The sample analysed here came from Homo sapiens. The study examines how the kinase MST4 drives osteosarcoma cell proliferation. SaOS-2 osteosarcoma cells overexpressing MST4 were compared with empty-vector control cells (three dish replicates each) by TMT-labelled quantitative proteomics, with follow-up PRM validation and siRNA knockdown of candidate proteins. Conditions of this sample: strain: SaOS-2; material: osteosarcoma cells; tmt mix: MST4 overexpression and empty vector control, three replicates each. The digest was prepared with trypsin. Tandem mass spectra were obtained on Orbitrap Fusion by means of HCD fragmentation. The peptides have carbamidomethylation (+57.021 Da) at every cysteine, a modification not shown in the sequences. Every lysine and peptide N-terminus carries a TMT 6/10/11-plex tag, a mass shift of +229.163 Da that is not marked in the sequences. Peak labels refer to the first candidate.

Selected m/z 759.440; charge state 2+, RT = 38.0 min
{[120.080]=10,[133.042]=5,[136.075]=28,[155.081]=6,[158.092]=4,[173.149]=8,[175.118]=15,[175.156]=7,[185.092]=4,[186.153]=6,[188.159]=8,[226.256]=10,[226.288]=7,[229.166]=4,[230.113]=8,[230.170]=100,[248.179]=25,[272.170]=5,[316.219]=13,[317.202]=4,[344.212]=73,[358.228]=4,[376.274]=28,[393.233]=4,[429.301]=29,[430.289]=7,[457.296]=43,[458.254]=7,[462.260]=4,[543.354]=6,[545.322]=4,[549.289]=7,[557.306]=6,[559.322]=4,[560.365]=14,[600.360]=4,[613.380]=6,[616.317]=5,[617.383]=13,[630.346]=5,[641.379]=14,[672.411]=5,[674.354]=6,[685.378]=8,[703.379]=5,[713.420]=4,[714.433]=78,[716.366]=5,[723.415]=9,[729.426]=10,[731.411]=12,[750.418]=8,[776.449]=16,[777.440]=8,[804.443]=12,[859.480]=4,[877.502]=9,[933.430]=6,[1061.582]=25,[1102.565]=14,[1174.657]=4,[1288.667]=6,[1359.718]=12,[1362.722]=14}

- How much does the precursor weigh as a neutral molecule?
  Subtract 1.00728 from the m/z and multiply the result by 2: 1516.865 Da.

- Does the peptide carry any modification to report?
  No reportable modification.

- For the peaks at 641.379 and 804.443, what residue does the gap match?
  Taking the difference yields 163.064, in agreement with tyrosine (Y), residue mass 163.063.

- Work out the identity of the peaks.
  y1 at 376.274 | y3 at 560.365 | y4 at 617.383 | y5 at 714.433 | y6 at 877.502 | y8 at 1061.582 | y9 at 1174.657 | b1 at 344.212 | b2 at 457.296 | b4 at 641.379 | b5 at 804.443 | y4-NH3 at 600.360 | y6-H2O at 859.480 | a1 at 316.219 | a2 at 429.301 | a5 at 776.449 | int. PG at 155.081 | int. PS at 185.092 | imm. Y at 136.075 | tag ion at 230.170

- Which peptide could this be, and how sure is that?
  NLPSYPGPSK [almost certain, 99%]

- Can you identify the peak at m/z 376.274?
  Ion: y1. m/z: 376.274. Corresponds to the last residue (K), charge 1+.

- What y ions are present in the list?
  y1, y3, y4, y5, y6, y8 and y9.